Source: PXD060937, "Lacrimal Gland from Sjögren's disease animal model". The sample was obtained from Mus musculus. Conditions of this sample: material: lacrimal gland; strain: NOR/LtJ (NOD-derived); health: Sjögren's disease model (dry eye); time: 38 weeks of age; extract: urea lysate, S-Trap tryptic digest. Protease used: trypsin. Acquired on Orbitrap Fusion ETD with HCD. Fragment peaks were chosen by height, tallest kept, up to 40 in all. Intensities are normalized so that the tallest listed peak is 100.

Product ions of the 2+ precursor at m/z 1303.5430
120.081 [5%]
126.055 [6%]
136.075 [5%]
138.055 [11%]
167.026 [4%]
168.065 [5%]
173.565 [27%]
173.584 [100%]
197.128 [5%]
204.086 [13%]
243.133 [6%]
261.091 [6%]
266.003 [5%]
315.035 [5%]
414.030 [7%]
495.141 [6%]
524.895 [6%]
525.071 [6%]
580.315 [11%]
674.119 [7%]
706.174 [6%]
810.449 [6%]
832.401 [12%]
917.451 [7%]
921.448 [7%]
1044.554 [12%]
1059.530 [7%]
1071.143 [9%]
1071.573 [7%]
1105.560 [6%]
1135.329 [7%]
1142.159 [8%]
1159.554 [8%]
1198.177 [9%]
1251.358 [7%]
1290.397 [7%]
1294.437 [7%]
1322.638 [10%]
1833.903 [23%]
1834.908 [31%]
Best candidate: MEC[Methylthio]C[Methylthio]DVPAETLYDVLHDIEYR
Probability: 90%
Modified residues: methylthio (MMTS) blocking on C3 and methylthio (MMTS) blocking on C4
Cleavages seen: 8 of 20
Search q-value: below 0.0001
Measured neutral mass: 2605.071 Da
Stretches of unproven order: M1-E2, C3-D5, P7-L11, V14-L15, H16-D17, I18-R21
Fragment ions: immonium Y 136.075, b2 261.091, internal C[Methylthio]C[Methylthio]D 414.030, y4 580.315, b5 674.119, y6 832.401, y15++ 917.451, y8 1044.554, y9 1159.554, y10 1322.638, y15 1833.903, y15 isotope 1834.908